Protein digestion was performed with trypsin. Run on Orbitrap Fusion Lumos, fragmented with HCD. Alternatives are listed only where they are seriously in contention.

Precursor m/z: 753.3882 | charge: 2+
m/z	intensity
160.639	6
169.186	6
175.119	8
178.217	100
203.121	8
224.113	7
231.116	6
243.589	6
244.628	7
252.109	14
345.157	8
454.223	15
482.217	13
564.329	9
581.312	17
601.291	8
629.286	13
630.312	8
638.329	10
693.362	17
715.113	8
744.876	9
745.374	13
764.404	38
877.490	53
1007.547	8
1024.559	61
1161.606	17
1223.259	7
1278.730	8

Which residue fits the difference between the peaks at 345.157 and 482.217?
The spacing comes out at 137.060. That corresponds to histidine (H), residue mass 137.059.

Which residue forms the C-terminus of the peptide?
Residue: arginine (R).

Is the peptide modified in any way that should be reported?
Yes, the peptide is modified: a diglycine remnant of ubiquitin on K10.

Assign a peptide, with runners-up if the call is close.
MVNHFIAEFK[GG]R [almost certain, 99%]

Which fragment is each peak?
y(1) at 175.119, a(2) at 203.121, NH-CO internal at 224.113, b(2) at 231.116, NH internal at 252.109, b(3) at 345.157, a(4) at 454.223, b(4) at 482.217, y(3) at 564.329, y(8)++ at 581.312, a(5) at 601.291, b(5) at 629.286, y(9)++ at 638.329, y(4) at 693.362, parent-NH3++ at 744.876, parent-NH3++ 13C at 745.374, y(5) at 764.404, y(6) at 877.490, y(7) at 1024.559, y(8) at 1161.606

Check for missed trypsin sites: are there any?
Missed sites: 0.

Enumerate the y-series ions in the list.
y1, y3, y4, y5, y6, y7, y8 and y9.